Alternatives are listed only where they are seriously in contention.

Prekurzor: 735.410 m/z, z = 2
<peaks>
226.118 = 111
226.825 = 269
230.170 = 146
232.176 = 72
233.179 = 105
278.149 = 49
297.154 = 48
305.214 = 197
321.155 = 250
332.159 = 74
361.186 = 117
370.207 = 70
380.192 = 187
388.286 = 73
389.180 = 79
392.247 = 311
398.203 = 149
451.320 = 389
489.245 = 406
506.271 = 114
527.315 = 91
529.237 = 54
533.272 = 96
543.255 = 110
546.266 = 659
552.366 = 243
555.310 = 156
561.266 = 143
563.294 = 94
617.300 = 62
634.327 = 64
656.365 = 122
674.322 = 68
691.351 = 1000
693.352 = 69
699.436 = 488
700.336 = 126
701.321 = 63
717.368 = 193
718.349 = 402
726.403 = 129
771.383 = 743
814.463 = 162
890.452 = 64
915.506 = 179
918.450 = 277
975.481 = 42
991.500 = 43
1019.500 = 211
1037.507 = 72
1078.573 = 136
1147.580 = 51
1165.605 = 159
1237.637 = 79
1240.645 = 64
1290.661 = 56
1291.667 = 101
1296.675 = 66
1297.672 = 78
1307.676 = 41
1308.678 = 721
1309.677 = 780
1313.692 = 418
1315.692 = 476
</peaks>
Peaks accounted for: 771.383 -> b4, 699.436 -> y3, 451.320 -> y1, 392.247 -> b1, 918.450 -> b5, 552.366 -> y2, 1019.500 -> b6, 305.214 -> whole tag, 915.506 -> y5, 814.463 -> y4, 555.310 -> b2, 1078.573 -> y6, 726.403 -> precursor-H2O^2, 527.315 -> a2, 890.452 -> a5, 991.500 -> a6
Likeliest peptide: [TMTpro]-SYTDFTK[TMTpro]
How sure: 99%
Competing matches: n/a
Modifications: a TMTpro tag on the N-terminus and a TMTpro tag on K7 | Calculated mass: 1468.8059 Da | Explained intensity: 30% | Cleavages seen: 6 of 6 | From protein: Adventurous gliding motility protein U (B9G79_14345, A0A1Z3NB59) | Protein's organism: Bdellovibrio bacteriovorus | Precursor neutral mass: 1468.805 Da

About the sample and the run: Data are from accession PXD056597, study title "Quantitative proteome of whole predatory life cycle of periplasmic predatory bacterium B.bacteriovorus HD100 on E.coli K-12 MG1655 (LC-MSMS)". Sample from Bdellovibrio bacteriovorus HD100. Sample conditions: strain: HD100 and K-12 MG1655; material: cell pellet; genotype: wild type; medium: Ca/HEPES buffer. Proteolysis: trypsin. Source instrument: Orbitrap Fusion Lumos.